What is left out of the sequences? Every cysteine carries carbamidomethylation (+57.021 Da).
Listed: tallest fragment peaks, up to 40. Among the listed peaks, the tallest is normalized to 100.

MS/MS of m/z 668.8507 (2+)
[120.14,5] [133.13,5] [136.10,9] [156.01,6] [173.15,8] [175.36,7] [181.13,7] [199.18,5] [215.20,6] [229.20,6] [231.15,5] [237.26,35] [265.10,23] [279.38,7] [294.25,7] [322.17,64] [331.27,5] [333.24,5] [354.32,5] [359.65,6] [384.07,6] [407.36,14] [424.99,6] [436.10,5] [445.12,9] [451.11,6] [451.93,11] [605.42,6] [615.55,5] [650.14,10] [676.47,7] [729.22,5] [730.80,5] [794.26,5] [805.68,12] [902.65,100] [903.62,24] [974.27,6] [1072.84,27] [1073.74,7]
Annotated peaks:
ion	m/z
y1	175.36
y5	605.42
y6	676.47
y7	805.68
y8	902.65
y8(2+)	451.93
y10	1072.84
b2	265.10
b3	322.17
a2	237.26
a3	294.25
a4	407.36
Y immonium	136.10
y8 M+1	903.62
y10 M+1	1073.74
Proposed peptide: TYGLPEAMSLVR
ID confidence: 99%
PTMs: none
Calculated mass: 1335.6857 Da
Error: +0.9 ppm
Explained intensity: 70%
Bonds covered: 7 of 11
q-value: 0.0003
Residues whose order the peaks leave open: T1-Y2, M8-V11

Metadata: Species of origin: Deinococcus radiodurans R1 = ATCC 13939 = DSM 20539. The sample: strain: R1 (ATCC 13939); material: whole-cell lysate; genotype: wild type; treatment: 8-oxoG-modified RNA bait; medium: TGY; time: harvested at OD600 0.8; extract: RNA affinity pull-down eluate. Enzyme used for proteolysis: trypsin. Fragmentation type: HCD. Fragments were measured at unit resolution, so match them within 0.5 m/z.